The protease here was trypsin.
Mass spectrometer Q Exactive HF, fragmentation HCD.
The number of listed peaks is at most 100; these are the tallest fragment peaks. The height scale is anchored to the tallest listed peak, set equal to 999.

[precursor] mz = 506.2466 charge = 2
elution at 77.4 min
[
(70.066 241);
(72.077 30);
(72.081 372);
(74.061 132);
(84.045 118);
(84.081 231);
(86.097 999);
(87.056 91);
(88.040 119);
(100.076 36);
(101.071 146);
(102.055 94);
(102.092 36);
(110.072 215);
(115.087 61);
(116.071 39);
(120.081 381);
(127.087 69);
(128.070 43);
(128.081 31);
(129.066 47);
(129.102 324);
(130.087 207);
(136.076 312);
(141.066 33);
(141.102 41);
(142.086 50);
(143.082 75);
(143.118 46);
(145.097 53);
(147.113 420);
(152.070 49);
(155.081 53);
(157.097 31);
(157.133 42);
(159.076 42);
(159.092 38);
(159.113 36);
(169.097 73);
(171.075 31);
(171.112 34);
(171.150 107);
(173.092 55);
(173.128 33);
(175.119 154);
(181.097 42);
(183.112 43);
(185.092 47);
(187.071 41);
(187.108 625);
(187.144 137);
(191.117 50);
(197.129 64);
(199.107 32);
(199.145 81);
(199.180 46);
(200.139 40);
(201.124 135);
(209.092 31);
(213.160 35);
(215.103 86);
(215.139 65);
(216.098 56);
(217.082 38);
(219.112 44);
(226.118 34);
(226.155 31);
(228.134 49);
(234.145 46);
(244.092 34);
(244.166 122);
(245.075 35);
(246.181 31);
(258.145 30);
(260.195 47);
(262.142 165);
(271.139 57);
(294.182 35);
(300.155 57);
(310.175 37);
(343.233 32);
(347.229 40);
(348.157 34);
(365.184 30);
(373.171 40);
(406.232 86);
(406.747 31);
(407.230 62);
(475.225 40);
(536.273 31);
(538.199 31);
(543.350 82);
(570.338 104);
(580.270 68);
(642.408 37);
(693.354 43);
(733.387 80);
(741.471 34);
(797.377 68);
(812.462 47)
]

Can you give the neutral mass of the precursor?
The expression (m/z − 1.00728) × 2 evaluates to 1010.479 Da.

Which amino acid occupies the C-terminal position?
K (lysine).

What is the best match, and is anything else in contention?
DVNFEM[+15.9949]IK
Certainty: fairly high, 95%
Runners-up: nothing close

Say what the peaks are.
72.081 imm(V); 84.045 imm(E-H2O); 84.081 imm(K-NH3); 86.097 imm(L/I); 87.056 imm(N); 88.040 a(1)+; 102.055 imm(E); 120.081 imm(F); 129.102 y(1)-H2O+; 130.087 y(1)-NH3+; 147.113 y(1)+; 187.108 a(2)+; 215.103 b(2)+; 260.195 y(2)+; 343.233 y(3)-CH4SO+; 407.230 y(3)+; 536.273 y(4)+; 733.387 y(6)-CH4SO+; 797.377 y(6)+

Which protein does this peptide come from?
T-complex protein 1 subunit epsilon (cct-5, P47209, Caenorhabditis elegans), residues 202 to 209.

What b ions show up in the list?
b2.